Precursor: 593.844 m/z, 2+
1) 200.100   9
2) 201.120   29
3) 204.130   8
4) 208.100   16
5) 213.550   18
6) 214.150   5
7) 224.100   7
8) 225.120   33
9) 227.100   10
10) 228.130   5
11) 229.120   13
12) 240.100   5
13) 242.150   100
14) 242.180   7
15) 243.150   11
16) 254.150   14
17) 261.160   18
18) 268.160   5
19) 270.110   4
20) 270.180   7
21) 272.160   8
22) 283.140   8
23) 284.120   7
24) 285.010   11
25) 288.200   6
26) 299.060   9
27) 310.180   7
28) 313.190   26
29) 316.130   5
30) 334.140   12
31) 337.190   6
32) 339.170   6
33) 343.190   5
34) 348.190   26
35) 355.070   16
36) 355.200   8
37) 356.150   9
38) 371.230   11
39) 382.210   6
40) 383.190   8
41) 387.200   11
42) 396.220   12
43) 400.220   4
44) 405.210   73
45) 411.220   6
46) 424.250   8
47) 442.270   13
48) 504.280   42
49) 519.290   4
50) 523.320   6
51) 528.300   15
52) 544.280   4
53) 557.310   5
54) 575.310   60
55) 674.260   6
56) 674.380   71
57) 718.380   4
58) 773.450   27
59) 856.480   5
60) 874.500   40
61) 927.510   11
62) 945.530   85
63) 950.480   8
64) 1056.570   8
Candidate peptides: {"LQATVVAVGSGGK": "99%"}
Formula: C51H91N15O17; Matched intensity: 68%; Observed mass: 1185.673 Da; Cleavage: one end was not made by the enzyme; Order taken from the database: L1-Q2, G11-K13
Annotation: 225.120 b2-17, 242.150 b2, 254.150 internal ATV-18, 261.160 y3, 270.180 internal VVA, 272.160 internal ATV, 313.190 b3, 348.190 y4, 371.230 internal ATVV, 387.200 y5-18, 396.220 b4-18, 400.220 internal QATV, 405.210 y5, 504.280 y6, 528.300 y12-18^2+, 557.310 y7-18, 575.310 y7, 674.380 y8, 773.450 y9, 856.480 y10-18, 874.500 y10, 927.510 y11-18, 945.530 y11, 1056.570 y12-17

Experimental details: Species sampled: Rattus norvegicus. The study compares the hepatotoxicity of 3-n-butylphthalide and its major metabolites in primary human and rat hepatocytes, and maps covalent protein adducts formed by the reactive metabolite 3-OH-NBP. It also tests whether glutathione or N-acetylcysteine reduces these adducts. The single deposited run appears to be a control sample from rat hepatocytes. Digestion of the proteins employed trypsin. The data come from Q Exactive HF-X.